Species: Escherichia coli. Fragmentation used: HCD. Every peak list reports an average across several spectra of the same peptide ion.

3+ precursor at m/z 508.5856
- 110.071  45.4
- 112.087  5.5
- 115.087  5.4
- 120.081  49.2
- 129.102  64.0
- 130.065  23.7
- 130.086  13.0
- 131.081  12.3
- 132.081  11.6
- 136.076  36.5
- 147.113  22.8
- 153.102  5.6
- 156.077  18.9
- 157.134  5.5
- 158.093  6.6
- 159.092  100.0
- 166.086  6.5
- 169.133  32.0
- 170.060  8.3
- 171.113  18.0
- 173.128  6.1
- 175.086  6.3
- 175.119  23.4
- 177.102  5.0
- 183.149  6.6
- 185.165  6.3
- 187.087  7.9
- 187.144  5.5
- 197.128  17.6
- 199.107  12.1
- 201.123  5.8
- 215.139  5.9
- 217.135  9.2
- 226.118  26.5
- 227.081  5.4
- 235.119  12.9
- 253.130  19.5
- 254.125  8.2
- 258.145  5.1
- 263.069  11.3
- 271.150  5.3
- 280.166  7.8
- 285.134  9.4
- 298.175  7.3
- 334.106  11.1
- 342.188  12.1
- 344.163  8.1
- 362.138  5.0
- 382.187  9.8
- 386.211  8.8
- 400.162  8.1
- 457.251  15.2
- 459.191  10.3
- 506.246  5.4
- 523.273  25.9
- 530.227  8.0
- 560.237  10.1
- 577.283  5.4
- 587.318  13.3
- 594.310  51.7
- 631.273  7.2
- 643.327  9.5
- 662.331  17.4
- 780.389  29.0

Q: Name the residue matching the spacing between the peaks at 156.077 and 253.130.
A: Gap: 97.053 | Match: proline (P) | Residue mass: 97.053

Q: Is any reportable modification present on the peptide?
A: Yes; oxidation on M4.

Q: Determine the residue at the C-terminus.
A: Histidine, symbol H.

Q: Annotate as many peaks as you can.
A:
156.077: y1 +H
253.130: y2 +P
523.273: y4 +NR
594.310: y5 +A
780.389: y6 +W
199.107: b2 +TP
298.175: b3 +V
560.237: b5 +M[Oxidation]D
631.273: b6 +A
235.119: y2-H2O
506.246: y4-NH3
577.283: y5-NH3
382.187: y6-NH3++
280.166: b3-H2O
171.113: a2
334.106: M[Oxidation]DA internal
342.188: ANR internal
344.163: PVM[Oxidation] internal
362.138: VM[Oxidation]D internal
459.191: PVM[Oxidation]D internal
530.227: PVM[Oxidation]DA internal
110.071: Imm-H
112.087: Imm-R-NH3
159.092: Imm-W

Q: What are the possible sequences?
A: TPVM[Oxidation]DALWANRPH, probability 0.99

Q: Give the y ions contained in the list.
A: y1, y2, y4, y5 and y6.